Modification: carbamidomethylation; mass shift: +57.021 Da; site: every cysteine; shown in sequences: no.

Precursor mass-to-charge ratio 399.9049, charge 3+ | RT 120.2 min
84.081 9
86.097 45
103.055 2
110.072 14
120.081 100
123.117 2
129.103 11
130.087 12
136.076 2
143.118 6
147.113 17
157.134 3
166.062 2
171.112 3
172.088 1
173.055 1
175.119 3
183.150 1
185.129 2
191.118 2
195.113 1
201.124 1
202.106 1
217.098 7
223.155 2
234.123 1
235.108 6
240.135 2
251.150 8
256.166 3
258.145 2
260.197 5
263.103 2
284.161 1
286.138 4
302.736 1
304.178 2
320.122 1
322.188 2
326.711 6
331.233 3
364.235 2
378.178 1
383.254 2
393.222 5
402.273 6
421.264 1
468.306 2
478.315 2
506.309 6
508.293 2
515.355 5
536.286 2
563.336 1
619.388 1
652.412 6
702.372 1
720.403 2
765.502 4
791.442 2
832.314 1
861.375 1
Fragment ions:
ion	m/z
Imm-F	120.081
Imm-L/I	86.097
y1	147.113
Imm-H	110.072
y1-NH3	130.087
y1-H2O	129.103
Imm-K-NH3	84.081
internal-IH	251.150
y6 2+	326.711
y4	402.273
a2	235.108
y6	652.412
internal-GI-CO	143.118
y2	260.197
internal-HLAA	393.222
y5	515.355
internal-DGI	286.138
y7	765.502
internal-GI	171.112
internal-LA-CO	157.134
y3	331.233
internal-LAA	256.166
b2	263.103
y7 2+	383.254
internal-HLA	322.188
internal-IIH	364.235
y9 2+	468.306
internal-IH-CO	223.155
internal-LA	185.129
b3	320.122
internal-DG	173.055
Candidate: FDGIIHLAALK - firm, 99%
Modifications: none
Elemental formula: C57H92N14O14
Calculated mass: 1196.6917 Da
Mass error: +0.9 ppm
Backbone bonds with an ion: 9 of 10
Protein: UDP-glucose 4-epimerase (gale-1, Q564Q1)
Measured neutral mass: 1196.693 Da
Stretches of unproven order: F1-D2

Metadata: Species in the dataset: Caenorhabditis elegans and Homo sapiens. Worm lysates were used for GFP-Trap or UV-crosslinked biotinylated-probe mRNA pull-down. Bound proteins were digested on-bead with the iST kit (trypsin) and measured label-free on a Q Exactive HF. The digestion used trypsin. Instrument: Q Exactive HF; fragmentation: HCD.